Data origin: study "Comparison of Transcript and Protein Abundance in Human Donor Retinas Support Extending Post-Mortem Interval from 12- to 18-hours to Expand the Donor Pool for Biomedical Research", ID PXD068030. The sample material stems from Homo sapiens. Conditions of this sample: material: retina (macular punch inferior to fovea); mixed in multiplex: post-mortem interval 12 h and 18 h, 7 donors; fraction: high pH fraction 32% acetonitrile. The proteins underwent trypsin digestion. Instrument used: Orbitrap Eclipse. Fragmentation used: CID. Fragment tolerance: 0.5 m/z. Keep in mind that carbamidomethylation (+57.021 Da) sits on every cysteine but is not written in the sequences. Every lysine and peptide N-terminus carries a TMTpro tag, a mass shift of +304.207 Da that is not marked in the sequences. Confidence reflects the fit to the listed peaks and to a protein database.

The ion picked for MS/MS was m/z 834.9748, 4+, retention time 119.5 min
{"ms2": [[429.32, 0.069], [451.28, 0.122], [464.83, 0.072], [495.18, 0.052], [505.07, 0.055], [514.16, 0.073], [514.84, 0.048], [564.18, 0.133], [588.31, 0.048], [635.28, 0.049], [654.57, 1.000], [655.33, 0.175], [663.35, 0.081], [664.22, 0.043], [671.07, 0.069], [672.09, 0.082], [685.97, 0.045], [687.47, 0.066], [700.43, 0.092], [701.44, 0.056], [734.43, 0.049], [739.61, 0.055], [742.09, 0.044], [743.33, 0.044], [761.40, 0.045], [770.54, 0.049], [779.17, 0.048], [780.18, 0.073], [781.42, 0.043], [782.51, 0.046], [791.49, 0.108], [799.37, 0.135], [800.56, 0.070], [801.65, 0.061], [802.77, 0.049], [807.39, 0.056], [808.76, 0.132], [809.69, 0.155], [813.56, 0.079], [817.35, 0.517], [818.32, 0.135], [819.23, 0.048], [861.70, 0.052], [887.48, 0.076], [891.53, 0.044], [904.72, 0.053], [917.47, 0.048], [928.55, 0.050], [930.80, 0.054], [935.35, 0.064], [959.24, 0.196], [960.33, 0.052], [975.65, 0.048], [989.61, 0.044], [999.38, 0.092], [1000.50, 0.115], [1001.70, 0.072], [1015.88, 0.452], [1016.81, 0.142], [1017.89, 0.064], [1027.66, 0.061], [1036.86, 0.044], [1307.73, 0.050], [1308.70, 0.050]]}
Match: IVAVIGAVVDVQFDEGLPPILN[Deamidated]ALEVQGR
Match confidence: highly likely
Runners-up: n/a
Modified residues: deamidation on N22
Chemical formula: C146[13C]7H251N35[15N]2O45
Theoretical neutral mass: 3335.8665 Da
Precursor error: +1.1 ppm
Share of listed intensity explained: 42%
Bonds covered: 11 of 28
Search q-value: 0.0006
Neutral mass: 3335.870 Da
Order taken from the database: I1-V4, I5-A7, D10-V11, Q12-F13, D14-E15, P18-I20, N22-R29
Peak identities: b9 2+ = 564.18 | y12 2+ = 654.57 | b4 = 687.47 | y14 2+ = 739.61 | b5-H2O = 782.51 | b13 2+ = 808.76 | y16 2+ = 861.70 | y8 = 887.48 | b7 = 928.55 | b16 2+ = 959.24 | y18 2+ = 999.38 | y9 = 1000.50 | y9 isotope = 1001.70 | b17 2+ = 1015.88 | b8 = 1027.66 | y12 = 1307.73 | y12 isotope = 1308.70